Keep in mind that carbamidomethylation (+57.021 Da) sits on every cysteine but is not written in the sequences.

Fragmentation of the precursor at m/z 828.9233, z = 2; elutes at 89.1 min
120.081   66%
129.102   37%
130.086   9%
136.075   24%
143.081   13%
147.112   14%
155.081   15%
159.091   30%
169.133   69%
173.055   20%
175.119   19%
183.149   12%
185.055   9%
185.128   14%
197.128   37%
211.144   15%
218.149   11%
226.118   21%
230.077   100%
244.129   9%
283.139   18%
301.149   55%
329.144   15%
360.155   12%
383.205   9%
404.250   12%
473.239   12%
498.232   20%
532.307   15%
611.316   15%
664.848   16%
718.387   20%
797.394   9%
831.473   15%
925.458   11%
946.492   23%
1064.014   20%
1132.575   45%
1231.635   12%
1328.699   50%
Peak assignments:
  147.112 y1 +K
  218.149 y2 +A
  404.250 y4 +SV
  532.307 y5 +Q
  718.387 y6 +W
  831.473 y7 +L
  946.492 y8 +D
  1132.575 y9 +W
  1231.635 y10 +V
  1328.699 y11 +P
  664.848 y11++
  173.055 b2 +N[+0.9840]G
  230.077 b3 +G
  329.144 b4 +V
  129.102 y1-H2O
  130.086 y1-NH3
  301.149 a4
  169.133 int. VP-CO
  197.128 int. VP
  383.205 int. PVW
  498.232 int. PVWD
  611.316 int. PVWDL
  797.394 int. PVWDLW
  159.091 imm. W
Rank 1: N[+0.9840]GGVPVWDLWQSVAK [98%]
Modifications: deamidation on N1
Chemical formula: C77H113N19O22
Calculated mass: 1655.8308 Da
Cleavages seen: 12 of 14
Protein: Amidase domain-containing protein (PTTT1_LOCUS13138, A0A8J9S5N9)
Measured neutral mass: 1655.832 Da
Order not shown by the fragments: N1-G2, S12-V13

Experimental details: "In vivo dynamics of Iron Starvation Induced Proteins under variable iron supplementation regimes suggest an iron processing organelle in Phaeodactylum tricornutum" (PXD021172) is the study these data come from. This sample is of Phaeodactylum tricornutum origin. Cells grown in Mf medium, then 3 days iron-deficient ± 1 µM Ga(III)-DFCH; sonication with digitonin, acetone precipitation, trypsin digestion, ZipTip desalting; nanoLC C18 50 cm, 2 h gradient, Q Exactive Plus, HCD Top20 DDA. Proteins were cut into peptides with trypsin. Instrument = Q Exactive Plus.